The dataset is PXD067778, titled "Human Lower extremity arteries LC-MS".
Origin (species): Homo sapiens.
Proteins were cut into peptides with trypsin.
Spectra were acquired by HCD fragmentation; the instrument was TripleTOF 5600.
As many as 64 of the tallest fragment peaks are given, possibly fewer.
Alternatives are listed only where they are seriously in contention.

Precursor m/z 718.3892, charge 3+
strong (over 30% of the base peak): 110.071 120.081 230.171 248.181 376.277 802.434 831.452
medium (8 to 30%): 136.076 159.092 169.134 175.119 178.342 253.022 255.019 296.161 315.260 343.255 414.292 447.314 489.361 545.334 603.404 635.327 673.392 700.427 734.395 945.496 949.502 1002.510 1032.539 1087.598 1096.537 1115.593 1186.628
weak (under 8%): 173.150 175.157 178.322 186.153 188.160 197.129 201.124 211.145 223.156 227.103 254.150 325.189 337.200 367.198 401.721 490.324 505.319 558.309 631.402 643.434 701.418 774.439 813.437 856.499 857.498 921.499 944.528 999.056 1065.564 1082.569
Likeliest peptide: (tmt)-LAMQEFM(ox)ILPVGAANFR 0.99
PTMs: a TMT 6/10/11-plex tag on the N-terminus and oxidation on M7
Chemical formula: C95[13C]4H158N23[15N]O25S2
Precursor error: +3.8 ppm
Intensity explained: 48%
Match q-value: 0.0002
Protein match: Alpha-enolase (ENO1, P06733)
Position in protein: 163-179
Marked peaks: 230.17 tag ion, 802.43 b5, 831.45 y8, 120.08 imm F, 949.50 b6, 673.39 b4, 545.33 b3, 343.26 b1, 414.29 b2, 635.33 y6, 1096.54 b7, 175.12 y1, 315.26 a1, 1032.54 b7-CH4SO, 734.40 y7, 944.53 y9, 774.44 a5, 254.15 internal PVG, 325.19 internal PVGA